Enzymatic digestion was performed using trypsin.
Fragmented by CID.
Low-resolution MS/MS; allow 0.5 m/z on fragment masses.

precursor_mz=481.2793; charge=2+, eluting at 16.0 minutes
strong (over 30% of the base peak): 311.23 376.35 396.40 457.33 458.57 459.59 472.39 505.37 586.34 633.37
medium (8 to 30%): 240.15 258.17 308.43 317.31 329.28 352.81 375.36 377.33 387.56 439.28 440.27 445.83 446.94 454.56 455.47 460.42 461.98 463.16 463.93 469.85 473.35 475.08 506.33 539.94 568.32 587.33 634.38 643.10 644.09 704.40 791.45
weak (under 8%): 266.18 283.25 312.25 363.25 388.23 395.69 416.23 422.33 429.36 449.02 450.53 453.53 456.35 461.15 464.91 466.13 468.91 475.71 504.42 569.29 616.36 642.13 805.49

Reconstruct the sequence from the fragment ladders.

Neutral mass 960.544 Da (precursor m/z 481.2793, 2+).

Here is the y series, read from the C-terminus and starting from water plus a proton (19.018):
y1 376.35: +357.33 = K(+229.16)
y2 505.37: +129.02 = E
y3 633.37: +128.00 = Q
y4 704.40: +71.03 = A
y5 791.45: +87.05 = S
Gap from the last y ion to MH+: 170.10 = maybe A + V, or G + L/I; order not shown

b ions: N-terminus first, starting mass one proton (1.007):
b ion 258.17: +257.16 = maybe A + W, or C(+57.02) + P, or E + Q, or R + T; order not shown
b ion 329.28: +71.11 = A
b ion 457.33: +128.05 = Q
b ion 586.34: +129.01 = E
From the last b ion to the whole peptide (MH+ - H2O): 357.20 = K(+229.16)

These steps get as far as {170.10}SAQEK(+229.16), leaving the gaps open.

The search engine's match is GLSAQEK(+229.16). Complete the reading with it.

GL weighs 170.106, for the gap of 170.10.
The peptide's calculated mass is 960.544 Da.

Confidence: very high, 98%
Labelled peaks:
240.15,b3-H2O
258.17,b3
311.23,b4-H2O
329.28,b4
352.81,y4^2+
376.35,y1
377.33,y1 isotope
396.40,y5^2+
429.36,a5
439.28,b5-H2O
457.33,b5
472.39,parent-H2O^2+
505.37,y2
506.33,y2 isotope
568.32,b6-H2O
586.34,b6
587.33,b6 isotope
616.36,y3-NH3
633.37,y3
634.38,y3 isotope
704.40,y4
791.45,y5